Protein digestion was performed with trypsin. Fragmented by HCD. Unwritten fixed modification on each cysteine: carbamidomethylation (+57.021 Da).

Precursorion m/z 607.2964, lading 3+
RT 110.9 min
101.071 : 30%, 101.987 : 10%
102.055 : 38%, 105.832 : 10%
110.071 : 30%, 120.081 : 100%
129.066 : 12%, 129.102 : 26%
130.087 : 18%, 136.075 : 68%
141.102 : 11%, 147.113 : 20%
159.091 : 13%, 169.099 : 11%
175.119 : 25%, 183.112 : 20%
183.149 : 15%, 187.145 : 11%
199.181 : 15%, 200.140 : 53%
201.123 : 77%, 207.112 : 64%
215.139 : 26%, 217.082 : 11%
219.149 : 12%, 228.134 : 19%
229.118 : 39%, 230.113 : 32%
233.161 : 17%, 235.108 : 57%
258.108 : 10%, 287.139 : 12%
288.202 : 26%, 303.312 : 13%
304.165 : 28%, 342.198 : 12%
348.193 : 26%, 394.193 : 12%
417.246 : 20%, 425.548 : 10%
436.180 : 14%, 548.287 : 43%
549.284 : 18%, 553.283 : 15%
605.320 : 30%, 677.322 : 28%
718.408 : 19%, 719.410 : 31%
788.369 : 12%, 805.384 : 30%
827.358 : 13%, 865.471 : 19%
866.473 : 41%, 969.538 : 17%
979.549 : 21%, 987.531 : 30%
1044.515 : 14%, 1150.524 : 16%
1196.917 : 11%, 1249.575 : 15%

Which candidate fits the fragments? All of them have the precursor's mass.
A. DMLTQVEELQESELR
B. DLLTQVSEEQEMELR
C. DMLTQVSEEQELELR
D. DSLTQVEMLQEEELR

The answer is DLLTQVSEEQEMELR, option B.

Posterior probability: 0.99
Fragment assignments: 201.123 = a2, 548.287 = y4, 229.118 = b2, 102.055 = imm(E), 805.384 = y6, 101.071 = imm(Q), 677.322 = y5, 288.202 = y2, 175.119 = y1, 417.246 = y3, 1150.524 = y9, 1249.575 = y10, 394.193 = y6-H2O++, 788.369 = y6-NH3, 342.198 = b3